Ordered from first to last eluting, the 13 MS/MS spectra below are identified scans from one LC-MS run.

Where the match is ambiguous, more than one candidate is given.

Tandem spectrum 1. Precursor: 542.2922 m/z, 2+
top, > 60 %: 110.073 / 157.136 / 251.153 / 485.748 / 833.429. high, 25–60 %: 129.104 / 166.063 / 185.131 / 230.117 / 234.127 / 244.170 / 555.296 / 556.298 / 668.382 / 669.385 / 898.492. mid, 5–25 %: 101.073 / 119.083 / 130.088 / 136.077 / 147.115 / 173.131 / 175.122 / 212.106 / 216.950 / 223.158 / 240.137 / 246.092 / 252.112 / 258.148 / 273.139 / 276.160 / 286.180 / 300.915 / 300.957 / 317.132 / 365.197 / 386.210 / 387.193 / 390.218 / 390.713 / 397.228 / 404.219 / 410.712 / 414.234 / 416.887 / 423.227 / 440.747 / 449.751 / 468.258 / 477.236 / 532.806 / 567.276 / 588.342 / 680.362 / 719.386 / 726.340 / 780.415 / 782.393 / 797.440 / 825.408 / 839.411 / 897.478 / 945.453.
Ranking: {"IHNMAIQEK": "high"}
Chemical formula: C46H78N14O14S
Error: +14.4 ppm
Measured neutral mass: 1082.570 Da
Fragment matches: 485.748: y(8)++ | 833.429: y(7) | 110.073: Imm-H | 251.153: b(2) | 129.104: y(1)-H2O | 223.158: a(2) | 147.115: y(1) | 719.386: y(6) | 567.276: b(5) | 477.236: y(8)-NH3++ | 365.197: b(3) | 404.219: y(3) | 588.342: y(5) | 130.088: y(1)-NH3 | 276.160: y(2) | 317.132: NMA internal | 258.148: y(2)-H2O | 387.193: y(3)-NH3 | 386.210: y(3)-H2O | 101.073: Imm-Q | 680.362: b(6)
Looks chimeric with: ALTQLSSHPK, charge 2, m/z 541.31; its peaks: 185.131: b(2) | 244.170: y(2) | 286.180: b(3) | 468.258: y(4) | 555.296: y(5) | 668.382: y(6)

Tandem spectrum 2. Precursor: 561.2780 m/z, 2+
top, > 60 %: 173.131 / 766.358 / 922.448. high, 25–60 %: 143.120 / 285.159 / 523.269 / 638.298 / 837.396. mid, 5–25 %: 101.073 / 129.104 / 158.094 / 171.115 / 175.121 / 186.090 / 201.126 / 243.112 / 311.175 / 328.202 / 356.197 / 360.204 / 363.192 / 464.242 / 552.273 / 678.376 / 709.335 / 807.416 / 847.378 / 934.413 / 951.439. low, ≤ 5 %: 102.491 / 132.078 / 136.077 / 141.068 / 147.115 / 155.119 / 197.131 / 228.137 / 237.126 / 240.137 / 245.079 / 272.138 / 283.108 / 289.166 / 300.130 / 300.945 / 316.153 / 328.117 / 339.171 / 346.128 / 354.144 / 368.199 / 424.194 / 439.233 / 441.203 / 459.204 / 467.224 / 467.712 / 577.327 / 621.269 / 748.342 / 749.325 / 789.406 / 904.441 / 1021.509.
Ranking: {"GLNAGADYANR": "high"}
Chemical formula: C46H72N16O17
Error: +13.6 ppm
Measured neutral mass: 1120.541 Da
Fragment matches: 766.358: y(7) | 143.120: a(2) | 523.269: y(4) | 837.396: y(8) | 285.159: b(3) | 638.298: y(5) | 171.115: b(2) | 709.335: y(6) | 158.094: y(1)-NH3 | 951.439: y(9) | 186.090: NA internal | 934.413: y(9)-NH3 | 360.204: y(3) | 356.197: b(4) | 328.202: a(4) | 175.121: y(1) | 243.112: NAG internal | 552.273: prec-H2O++ | 289.166: y(2) | 228.137: LN internal | 272.138: y(2)-NH3 | 136.077: Imm-Y | 749.325: y(7)-NH3 | 339.171: b(4)-NH3 | 467.712: y(9)-NH3++ | 621.269: y(5)-NH3 | 748.342: y(7)-H2O
Looks chimeric with: TVDETITSEK, charge 2, m/z 561.79; its peaks: 147.115: y(1) | 201.126: b(2) | 316.153: b(3) | 363.192: y(3) | 464.242: y(4) | 577.327: y(5) | 678.376: y(6) | 807.416: y(7) | 922.448: y(8)

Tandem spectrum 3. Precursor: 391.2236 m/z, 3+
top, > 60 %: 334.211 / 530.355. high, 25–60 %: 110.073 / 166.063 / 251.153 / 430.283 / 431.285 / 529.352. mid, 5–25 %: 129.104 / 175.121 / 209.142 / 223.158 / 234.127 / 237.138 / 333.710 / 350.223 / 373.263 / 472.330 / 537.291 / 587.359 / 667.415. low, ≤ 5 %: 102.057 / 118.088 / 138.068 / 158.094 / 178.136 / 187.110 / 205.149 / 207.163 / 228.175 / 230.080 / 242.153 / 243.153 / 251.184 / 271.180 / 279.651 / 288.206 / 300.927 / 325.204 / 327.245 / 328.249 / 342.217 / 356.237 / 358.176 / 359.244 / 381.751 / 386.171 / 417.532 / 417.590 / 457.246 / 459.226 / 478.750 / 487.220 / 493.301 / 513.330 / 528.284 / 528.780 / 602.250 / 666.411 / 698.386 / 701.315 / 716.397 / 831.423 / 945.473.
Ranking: {"VKNNDELAIR": "fairly high"}
Chemical formula: C49H86N16O17
Error: +11.3 ppm
Measured neutral mass: 1170.649 Da
Fragment matches: 472.330: y(4) | 175.121: y(1) | 359.244: y(3) | 271.180: y(2)-NH3 | 102.057: Imm-E | 342.217: b(3) | 528.284: y(9)-NH3++ | 158.094: y(1)-NH3 | 698.386: y(6)-H2O | 228.175: b(2) | 288.206: y(2) | 716.397: y(6)
Looks chimeric with: VKNDEDVRVV, charge 3, m/z 391.55; its peaks: 118.088: y(1) | 373.263: y(3) | 457.246: b(4) | 587.359: y(5) | 701.315: b(6) | 945.473: y(8)

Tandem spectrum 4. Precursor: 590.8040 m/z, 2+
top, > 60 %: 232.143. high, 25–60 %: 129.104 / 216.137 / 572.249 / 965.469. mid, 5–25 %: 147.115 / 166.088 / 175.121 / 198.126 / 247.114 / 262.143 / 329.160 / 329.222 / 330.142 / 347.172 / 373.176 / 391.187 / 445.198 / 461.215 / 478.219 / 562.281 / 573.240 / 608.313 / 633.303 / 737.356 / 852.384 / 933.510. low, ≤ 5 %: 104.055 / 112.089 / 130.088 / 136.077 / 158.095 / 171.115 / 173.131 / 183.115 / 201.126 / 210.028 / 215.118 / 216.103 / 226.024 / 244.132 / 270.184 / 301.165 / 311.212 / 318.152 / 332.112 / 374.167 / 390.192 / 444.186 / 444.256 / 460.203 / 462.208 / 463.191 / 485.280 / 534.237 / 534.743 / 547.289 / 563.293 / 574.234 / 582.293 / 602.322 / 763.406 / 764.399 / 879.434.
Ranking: {"SKIDEFAQDK": "high"}
Chemical formula: C51H81N13O19
Error: +13.8 ppm
Measured neutral mass: 1179.593 Da
Fragment matches: 129.104: y(1)-H2O | 965.469: y(8) | 216.137: b(2) | 852.384: y(7) | 262.143: y(2) | 147.115: y(1) | 329.222: b(3) | 373.176: y(3)-NH3 | 737.356: y(6) | 608.313: y(5) | 198.126: b(2)-H2O | 311.212: b(3)-H2O | 547.289: y(9)++ | 130.088: y(1)-NH3 | 462.208: FAQD internal | 244.132: y(2)-H2O | 582.293: prec-NH3++ | 463.191: DEFA internal

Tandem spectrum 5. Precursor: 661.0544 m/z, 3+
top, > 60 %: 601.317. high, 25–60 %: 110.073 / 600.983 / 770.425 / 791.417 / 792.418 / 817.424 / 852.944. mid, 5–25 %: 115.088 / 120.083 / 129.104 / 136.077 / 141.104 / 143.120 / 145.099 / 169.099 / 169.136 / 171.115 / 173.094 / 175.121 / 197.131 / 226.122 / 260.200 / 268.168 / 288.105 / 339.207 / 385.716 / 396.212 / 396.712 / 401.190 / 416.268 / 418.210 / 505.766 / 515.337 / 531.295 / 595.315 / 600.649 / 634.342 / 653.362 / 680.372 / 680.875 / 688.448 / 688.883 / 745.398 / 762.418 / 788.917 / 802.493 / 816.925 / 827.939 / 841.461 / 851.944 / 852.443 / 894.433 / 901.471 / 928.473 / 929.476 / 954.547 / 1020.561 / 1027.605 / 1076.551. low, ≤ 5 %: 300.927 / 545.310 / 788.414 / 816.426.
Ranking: {"KLYLGINPQLAPQIQER": "fairly high"}
Chemical formula: C90H149N25O25
Error: +13.0 ppm
Measured neutral mass: 1980.141 Da
Fragment matches: 770.425: y(6) | 841.461: y(7) | 385.716: y(6)++ | 802.493: b(7) | 175.121: y(1) | 954.547: y(8) | 1027.605: b(9) | 136.077: Imm-Y | 688.448: b(6) | 545.310: y(4)

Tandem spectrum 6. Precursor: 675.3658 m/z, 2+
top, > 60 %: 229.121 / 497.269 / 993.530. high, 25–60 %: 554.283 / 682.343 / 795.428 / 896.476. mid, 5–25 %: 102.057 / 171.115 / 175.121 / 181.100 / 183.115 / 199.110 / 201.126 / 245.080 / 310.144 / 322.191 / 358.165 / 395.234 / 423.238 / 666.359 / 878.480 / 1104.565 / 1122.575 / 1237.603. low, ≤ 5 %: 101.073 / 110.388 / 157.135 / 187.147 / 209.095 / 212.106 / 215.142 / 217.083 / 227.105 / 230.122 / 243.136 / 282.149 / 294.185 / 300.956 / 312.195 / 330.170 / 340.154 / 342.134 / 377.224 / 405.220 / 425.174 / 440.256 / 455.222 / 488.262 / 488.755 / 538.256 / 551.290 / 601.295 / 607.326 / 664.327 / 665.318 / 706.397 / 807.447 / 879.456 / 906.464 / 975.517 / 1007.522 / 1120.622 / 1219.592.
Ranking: {"QTLEATVEVFGR": "fairly high"}
Chemical formula: C59H96N16O20
Error: +13.6 ppm
Measured neutral mass: 1348.717 Da
Fragment matches: 175.121: y(1) | 102.057: Imm-E | 666.359: prec-H2O++ | 878.480: y(8) | 807.447: y(7) | 1007.522: y(9) | 1120.622: y(10) | 706.397: y(6) | 607.326: y(5) | 455.222: b(4)-NH3 | 212.106: b(2)-H2O | 101.073: a(1)
Looks chimeric with: IDEPTLQMTFR, charge 2, m/z 675.85; its peaks: 229.121: b(2) | 322.191: y(2) | 358.165: b(3) | 423.238: y(3) | 554.283: y(4) | 682.343: y(5) | 795.428: y(6) | 896.476: y(7) | 993.530: y(8) | 1122.575: y(9) | 1237.603: y(10)

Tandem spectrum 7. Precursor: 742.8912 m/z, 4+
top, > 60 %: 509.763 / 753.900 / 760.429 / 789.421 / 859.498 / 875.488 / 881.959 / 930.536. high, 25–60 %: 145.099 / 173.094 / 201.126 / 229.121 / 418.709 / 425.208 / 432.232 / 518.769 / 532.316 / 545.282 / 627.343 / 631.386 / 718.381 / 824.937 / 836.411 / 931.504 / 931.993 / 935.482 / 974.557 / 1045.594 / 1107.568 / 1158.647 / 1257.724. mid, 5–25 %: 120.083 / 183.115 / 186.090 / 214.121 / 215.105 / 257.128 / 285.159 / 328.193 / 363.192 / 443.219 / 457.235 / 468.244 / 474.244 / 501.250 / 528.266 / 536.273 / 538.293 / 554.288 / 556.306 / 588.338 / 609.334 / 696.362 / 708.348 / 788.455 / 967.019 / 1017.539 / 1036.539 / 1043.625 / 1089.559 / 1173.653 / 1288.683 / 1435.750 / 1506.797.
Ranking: {"ATGGVHNAQVTAVNAAAFDQAVSSLRPMGK": "high"}
Chemical formula: C126H206N40O41S
Error: +12.5 ppm
Measured neutral mass: 2967.536 Da
Fragment matches: 881.959: y(17)++ | 789.421: y(15)++ | 875.488: y(8) | 509.763: b(11)-H2O++ | 753.900: y(14)++ | 836.411: b(9) | 545.282: b(12)-H2O++ | 201.126: VT internal | 824.937: y(16)++ | 718.381: y(13)++ | 935.482: b(10) | 173.094: b(2) | 974.557: y(9) | 518.769: b(11)++ | 432.232: y(4) | 1045.594: y(10) | 1107.568: b(12) | 145.099: a(2) | 418.709: b(9)++ | 696.362: b(15)++ | 186.090: NA internal | 554.288: b(12)++ | 1288.683: y(12) | 588.338: y(5) | 1017.539: y(20)++ | 468.244: b(10)++ | 285.159: AVN internal | 967.019: y(19)++ | 1173.653: y(11) | 788.455: y(7) | 214.121: VN internal | 257.128: NAA internal | 708.348: b(8) | 183.115: VT-H2O internal | 1435.750: y(13) | 120.083: Imm-F | 1089.559: b(12)-H2O | 1036.539: b(11) | 1506.797: y(14)
Looks chimeric with: EVVDLAVEVGQTVK, charge 2, m/z 743.42; its peaks: 229.121: b(2) | 328.193: b(3) | 443.219: b(4) | 532.316: y(5) | 556.306: b(5) | 627.343: b(6) | 631.386: y(6) | 760.429: y(7) | 859.498: y(8) | 930.536: y(9) | 1043.625: y(10) | 1158.647: y(11) | 1257.724: y(12)

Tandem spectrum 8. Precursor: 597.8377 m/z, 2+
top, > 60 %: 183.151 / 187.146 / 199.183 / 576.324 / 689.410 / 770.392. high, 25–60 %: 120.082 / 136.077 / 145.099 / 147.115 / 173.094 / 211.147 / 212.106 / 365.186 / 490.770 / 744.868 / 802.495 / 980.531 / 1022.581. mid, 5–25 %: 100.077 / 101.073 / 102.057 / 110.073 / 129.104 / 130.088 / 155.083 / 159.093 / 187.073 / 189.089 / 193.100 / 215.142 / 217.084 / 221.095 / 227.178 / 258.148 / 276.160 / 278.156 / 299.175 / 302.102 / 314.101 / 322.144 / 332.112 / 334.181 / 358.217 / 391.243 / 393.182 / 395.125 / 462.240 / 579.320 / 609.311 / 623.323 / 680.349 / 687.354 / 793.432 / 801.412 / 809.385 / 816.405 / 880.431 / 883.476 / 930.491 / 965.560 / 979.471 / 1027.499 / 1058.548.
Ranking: {"ATGYLIGQLMK": "high"}
Chemical formula: C54H91N13O15S
Error: +10.9 ppm
Measured neutral mass: 1193.661 Da
Fragment matches: 576.324: y(5) | 689.410: y(6) | 136.077: Imm-Y | 802.495: y(7) | 1022.581: y(9) | 147.115: y(1) | 145.099: a(2) | 212.106: b(3)-H2O | 365.186: a(4) | 173.094: b(2) | 129.104: y(1)-H2O | 130.088: y(1)-NH3 | 299.175: IGQ internal | 278.156: y(2) | 155.083: b(2)-H2O | 322.144: TGY internal | 334.181: GYL internal | 391.243: y(3) | 965.560: y(8) | 101.073: Imm-Q | 393.182: b(4)

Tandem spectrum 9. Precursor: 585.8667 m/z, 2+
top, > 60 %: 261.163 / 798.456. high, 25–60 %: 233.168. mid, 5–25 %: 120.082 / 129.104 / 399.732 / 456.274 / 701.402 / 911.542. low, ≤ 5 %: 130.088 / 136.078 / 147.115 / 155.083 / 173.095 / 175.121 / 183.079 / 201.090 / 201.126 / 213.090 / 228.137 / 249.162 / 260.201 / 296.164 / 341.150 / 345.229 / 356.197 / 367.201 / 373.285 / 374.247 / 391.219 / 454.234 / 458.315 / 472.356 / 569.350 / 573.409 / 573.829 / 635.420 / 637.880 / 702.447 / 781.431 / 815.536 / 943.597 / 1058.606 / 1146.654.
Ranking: {"LNQLESLLIK": "fairly high"}
Chemical formula: C53H95N13O16
Error: +14.4 ppm
Measured neutral mass: 1169.719 Da
Fragment matches: 129.104: y(1)-H2O | 147.115: y(1) | 702.447: y(6) | 260.201: y(2) | 815.536: y(7) | 373.285: y(3) | 228.137: b(2) | 130.088: y(1)-NH3 | 356.197: b(3) | 573.409: y(5) | 943.597: y(8)

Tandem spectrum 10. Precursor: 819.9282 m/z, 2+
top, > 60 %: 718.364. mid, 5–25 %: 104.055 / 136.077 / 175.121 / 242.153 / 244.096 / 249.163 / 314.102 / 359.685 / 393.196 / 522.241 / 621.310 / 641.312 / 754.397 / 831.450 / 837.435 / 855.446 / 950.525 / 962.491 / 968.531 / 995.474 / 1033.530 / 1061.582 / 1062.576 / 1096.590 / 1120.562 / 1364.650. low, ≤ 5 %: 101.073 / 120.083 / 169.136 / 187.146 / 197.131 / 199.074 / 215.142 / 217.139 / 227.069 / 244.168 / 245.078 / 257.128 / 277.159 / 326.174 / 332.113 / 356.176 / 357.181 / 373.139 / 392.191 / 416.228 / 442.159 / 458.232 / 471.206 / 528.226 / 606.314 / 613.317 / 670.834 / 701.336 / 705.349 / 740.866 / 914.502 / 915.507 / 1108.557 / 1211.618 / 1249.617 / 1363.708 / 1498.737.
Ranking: {"IYDSVFDTLVNGAPK": "fairly high"}
Chemical formula: C75H115N17O24
Error: +7.2 ppm
Measured neutral mass: 1637.842 Da
Fragment matches: 249.163: a(2) | 136.077: Imm-Y | 1061.582: y(10) | 244.168: y(2) | 277.159: b(2) | 1249.617: b(11)-H2O | 915.507: y(9) iso1 | 120.083: Imm-F | 914.502: y(9)

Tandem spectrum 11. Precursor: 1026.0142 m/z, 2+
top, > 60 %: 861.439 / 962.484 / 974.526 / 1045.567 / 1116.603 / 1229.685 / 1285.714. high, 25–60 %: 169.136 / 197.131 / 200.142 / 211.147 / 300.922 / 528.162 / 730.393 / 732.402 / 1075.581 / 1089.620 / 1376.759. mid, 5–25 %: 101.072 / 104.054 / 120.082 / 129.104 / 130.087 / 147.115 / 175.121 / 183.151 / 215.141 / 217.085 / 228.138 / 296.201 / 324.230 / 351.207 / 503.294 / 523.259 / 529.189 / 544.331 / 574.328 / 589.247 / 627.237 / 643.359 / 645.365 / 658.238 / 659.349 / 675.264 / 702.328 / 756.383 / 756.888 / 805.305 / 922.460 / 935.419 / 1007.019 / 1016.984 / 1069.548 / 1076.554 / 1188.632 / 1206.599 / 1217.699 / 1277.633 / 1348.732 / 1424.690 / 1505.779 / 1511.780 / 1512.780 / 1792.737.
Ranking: {"SETNNEFLAALESAADQIK": "high"}
Chemical formula: C87H139N23O34
Error: +13.8 ppm
Measured neutral mass: 2050.014 Da
Fragment matches: 1116.603: y(11) | 1045.567: y(10) | 974.526: y(9) | 1229.685: y(12) | 861.439: y(8) | 1376.759: y(13) | 732.402: y(7) | 129.104: y(1)-H2O | 217.085: b(2) | 658.238: b(6)-NH3 | 147.115: y(1) | 675.264: b(6) | 574.328: y(5) | 120.082: Imm-F | 503.294: y(4) | 645.365: y(6) | 805.305: b(7)-NH3 | 529.189: b(5)-NH3 | 130.087: y(1)-NH3 | 101.072: Imm-Q | 935.419: b(8)

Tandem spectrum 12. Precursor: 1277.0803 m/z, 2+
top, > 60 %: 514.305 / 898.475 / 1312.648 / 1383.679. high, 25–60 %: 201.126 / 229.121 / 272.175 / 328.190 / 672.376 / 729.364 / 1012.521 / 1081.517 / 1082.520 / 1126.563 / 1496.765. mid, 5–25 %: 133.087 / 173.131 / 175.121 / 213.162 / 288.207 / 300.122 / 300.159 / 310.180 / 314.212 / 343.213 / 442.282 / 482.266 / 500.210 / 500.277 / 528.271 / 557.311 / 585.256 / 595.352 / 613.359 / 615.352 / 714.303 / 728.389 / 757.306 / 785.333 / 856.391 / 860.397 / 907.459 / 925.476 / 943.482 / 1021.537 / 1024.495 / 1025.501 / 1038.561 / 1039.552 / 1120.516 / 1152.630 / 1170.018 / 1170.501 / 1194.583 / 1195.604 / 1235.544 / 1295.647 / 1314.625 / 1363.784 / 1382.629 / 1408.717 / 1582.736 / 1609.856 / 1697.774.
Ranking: {"VDPSDAEAADSIFDM[Oxidation]LMGDDVAPR": "fairly high"}
Chemical formula: C106H165N27O42S2
Error: +16.2 ppm
Measured neutral mass: 2552.146 Da
Fragment matches: 729.364: y(7) | 272.175: y(2) | 175.121: y(1) | 1382.629: y(12) | 442.282: y(4) | 343.213: y(3) | 300.122: DPS internal | 557.311: y(5) | 860.397: y(8) | 1170.018: y(22)++ | 714.303: b(7) | 785.333: b(8) | 1120.516: y(10) | 1697.774: y(15) | 585.256: b(6) | 856.391: b(9) | 1235.544: y(11) | 1582.736: y(14)

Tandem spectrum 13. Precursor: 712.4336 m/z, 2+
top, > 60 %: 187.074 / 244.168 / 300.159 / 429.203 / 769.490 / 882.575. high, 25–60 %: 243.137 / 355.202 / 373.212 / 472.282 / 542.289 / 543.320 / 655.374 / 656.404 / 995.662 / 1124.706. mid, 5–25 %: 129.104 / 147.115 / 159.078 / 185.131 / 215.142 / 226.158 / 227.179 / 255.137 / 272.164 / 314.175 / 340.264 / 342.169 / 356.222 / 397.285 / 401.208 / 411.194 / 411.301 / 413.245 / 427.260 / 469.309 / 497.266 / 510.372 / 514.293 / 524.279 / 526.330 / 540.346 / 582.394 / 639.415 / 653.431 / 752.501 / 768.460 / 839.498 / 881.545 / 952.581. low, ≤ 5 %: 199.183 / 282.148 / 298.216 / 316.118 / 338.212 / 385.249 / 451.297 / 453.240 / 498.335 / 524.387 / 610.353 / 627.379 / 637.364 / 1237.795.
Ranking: {"DALEILLLAVEPK": "high"}
Chemical formula: C66H114N14O20
Error: +13.5 ppm
Measured neutral mass: 1422.853 Da
Fragment matches: 244.168: y(2) | 429.203: b(4) | 882.575: y(8) | 300.159: b(3) | 769.490: y(7) | 187.074: b(2) | 656.404: y(6) | 995.662: y(9) | 543.320: y(5) | 355.202: y(3)-H2O | 243.137: LE internal | 542.289: b(5) | 1124.706: y(10) | 655.374: b(6) | 373.212: y(3) | 472.282: y(4) | 159.078: a(2) | 768.460: b(7) | 356.222: LEI internal | 272.164: a(3) | 413.245: LAVE internal | 215.142: LE-CO internal | 226.158: y(2)-H2O | 401.208: a(4) | 469.309: LEIL internal | 881.545: b(8) | 314.175: ALE internal | 427.260: ALEI internal | 411.194: b(4)-H2O | 227.179: IL internal | 147.115: y(1) | 411.301: LLLA internal | 514.293: a(5) | 185.131: AL internal | 129.104: y(1)-H2O | 524.279: b(5)-H2O | 340.264: ILL internal | 952.581: b(9) | 397.285: LLAV internal | 627.379: a(6) | 282.148: b(3)-H2O | 298.216: LLA internal | 637.364: b(6)-H2O | 1237.795: y(11) | 199.183: IL-CO internal | 498.335: y(9)++ | 338.212: LEI-H2O internal | 385.249: y(7)++

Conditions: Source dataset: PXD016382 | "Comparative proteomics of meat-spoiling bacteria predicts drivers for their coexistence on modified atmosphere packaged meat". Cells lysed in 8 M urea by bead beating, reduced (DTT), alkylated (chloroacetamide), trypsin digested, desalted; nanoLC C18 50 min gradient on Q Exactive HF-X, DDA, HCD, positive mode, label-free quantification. Recorded for this sample: material: bacterial cells; medium: meat simulation medium; time: exponential growth phase. Proteolysis: trypsin. Tandem mass spectra were obtained on Q Exactive HF-X by means of HCD fragmentation.